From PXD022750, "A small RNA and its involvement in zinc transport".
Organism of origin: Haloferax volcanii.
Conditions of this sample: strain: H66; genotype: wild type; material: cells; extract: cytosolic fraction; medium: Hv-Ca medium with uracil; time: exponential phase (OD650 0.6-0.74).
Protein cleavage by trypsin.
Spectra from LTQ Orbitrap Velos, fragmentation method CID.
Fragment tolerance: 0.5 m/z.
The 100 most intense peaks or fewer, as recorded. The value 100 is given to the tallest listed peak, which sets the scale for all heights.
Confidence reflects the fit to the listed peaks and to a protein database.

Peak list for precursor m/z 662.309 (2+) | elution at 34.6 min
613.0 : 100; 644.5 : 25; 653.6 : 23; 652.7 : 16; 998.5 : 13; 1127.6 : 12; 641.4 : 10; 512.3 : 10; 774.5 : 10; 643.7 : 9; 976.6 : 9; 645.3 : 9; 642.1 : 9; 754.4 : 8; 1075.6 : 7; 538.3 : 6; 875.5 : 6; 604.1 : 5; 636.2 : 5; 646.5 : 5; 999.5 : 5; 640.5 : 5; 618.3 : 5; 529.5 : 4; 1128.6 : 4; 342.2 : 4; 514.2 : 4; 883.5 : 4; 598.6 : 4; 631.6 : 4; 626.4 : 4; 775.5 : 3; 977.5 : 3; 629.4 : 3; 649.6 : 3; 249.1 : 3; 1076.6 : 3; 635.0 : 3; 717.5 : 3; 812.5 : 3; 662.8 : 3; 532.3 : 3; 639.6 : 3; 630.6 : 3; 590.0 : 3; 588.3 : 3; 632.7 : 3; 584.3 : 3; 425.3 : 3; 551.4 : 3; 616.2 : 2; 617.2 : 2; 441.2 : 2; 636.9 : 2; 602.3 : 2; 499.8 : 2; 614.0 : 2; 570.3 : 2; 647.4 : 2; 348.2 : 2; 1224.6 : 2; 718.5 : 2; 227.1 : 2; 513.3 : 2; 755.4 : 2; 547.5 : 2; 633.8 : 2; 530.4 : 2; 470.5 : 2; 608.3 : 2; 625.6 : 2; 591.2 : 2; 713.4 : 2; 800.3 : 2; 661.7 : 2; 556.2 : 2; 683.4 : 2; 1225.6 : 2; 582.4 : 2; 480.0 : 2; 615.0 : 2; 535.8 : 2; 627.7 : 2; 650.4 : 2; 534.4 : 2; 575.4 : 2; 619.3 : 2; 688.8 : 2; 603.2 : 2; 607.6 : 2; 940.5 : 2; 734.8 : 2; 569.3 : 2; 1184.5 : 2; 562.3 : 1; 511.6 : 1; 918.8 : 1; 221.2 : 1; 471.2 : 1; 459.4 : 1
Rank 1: VPEDELESSYR, 0.99
Elemental formula: C56H86N14O23; Calculated monoisotopic mass: 1322.5990 Da; Matched intensity: 43%; Bonds covered: 8 of 10; Source protein: VOC family protein (JK351_14330, A0A8T5CTK3); Protein positions: 80-90; Protein's organism: Haloferax volcanii
Assigned peaks:
425.3 y3
441.2 b4
499.8 y8^2
512.3 y4
513.3 y4 iso1
570.3 b5
613.0 y10^2
641.4 y5
653.6 precursor-H2O^2
754.4 y6
755.4 y6 iso1
812.5 b7
883.5 y7
998.5 y8
999.5 y8 iso1
1127.6 y9
1128.6 y9 iso1
1224.6 y10
1225.6 y10 iso1